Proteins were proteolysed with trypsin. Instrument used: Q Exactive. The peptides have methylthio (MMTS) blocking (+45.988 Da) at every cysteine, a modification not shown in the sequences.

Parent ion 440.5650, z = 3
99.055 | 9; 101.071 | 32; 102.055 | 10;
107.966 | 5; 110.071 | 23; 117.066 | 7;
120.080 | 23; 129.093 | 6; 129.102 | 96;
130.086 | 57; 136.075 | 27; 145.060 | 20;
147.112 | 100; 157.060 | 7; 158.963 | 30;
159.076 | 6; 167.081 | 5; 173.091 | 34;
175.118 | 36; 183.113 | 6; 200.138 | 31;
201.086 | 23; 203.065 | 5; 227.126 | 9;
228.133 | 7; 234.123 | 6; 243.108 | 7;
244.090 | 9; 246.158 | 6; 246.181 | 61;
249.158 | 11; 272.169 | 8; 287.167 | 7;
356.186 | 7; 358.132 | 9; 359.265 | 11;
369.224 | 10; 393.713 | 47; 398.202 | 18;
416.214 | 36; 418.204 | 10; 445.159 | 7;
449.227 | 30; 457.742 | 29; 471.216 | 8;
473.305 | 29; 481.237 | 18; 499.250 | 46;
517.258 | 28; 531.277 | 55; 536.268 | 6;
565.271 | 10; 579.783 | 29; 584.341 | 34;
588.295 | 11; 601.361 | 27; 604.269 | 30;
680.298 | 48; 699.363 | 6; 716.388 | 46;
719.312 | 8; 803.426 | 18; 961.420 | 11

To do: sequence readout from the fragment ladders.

The precursor at m/z 440.5650, charge 3+, has a neutral mass of 1318.673 Da.

y-ion ladder, read starting at the C-terminus, from H2O plus a proton (19.018):
y1 147.112: +128.094 = K
y2 246.181: +99.069 = V
y3 359.265: +113.084 = L/I
y4 473.305: +114.040 = N
y5 601.361: +128.056 = Q
y6 716.388: +115.027 = D
y7 803.426: +87.038 = S
The whole peptide (MH+) lies 516.25 above the last y ion, matching a stretch of undetermined residues

b ladder (N-terminus first), start = proton (1.007):
b2 200.138: +199.131 = a gap that fits A + K (order open)
b3 287.167: +87.029 = S
b4 416.214: +129.047 = E
b5 517.258: +101.044 = T
b7 719.312: +202.054 = a gap that fits D + S (order open)
b9 961.420: +242.108 = a gap that fits E + L/I, or N + Q (order open)
From the last b ion up to MH+ less water: 340.25 = a stretch of undetermined residues

The steps fix [199.131]SETSDQNLVK, where a mass stands for residues that they leave open. Read L as L or I.

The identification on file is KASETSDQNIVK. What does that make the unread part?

199.131: KA, 199.132 by calculation
Whole peptide: calculated 1318.673 Da, measured 1318.673.

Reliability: 99%
Fragment assignments: y1+ = 147.112, y2+ = 246.181, y3+ = 359.265, y4+ = 473.305, y5+ = 601.361, y6+ = 716.388, y7+ = 803.426, b2+ = 200.138, b3+ = 287.167, b4+ = 416.214, b5+ = 517.258, b7+ = 719.312, b9+ = 961.420, y1-H2O+ = 129.102, y1-NH3+ = 130.086, y5-NH3+ = 584.341, y6-NH3+ = 699.363, b2-NH3+ = 183.113, b4-H2O+ = 398.202, b5-H2O+ = 499.250, int AS = 159.076, int SD = 203.065, int NI = 228.133, int QN = 243.108, int DQ = 244.090, int DQN = 358.132, int DQNI = 471.216, Imm-Q = 101.071, Imm-E = 102.055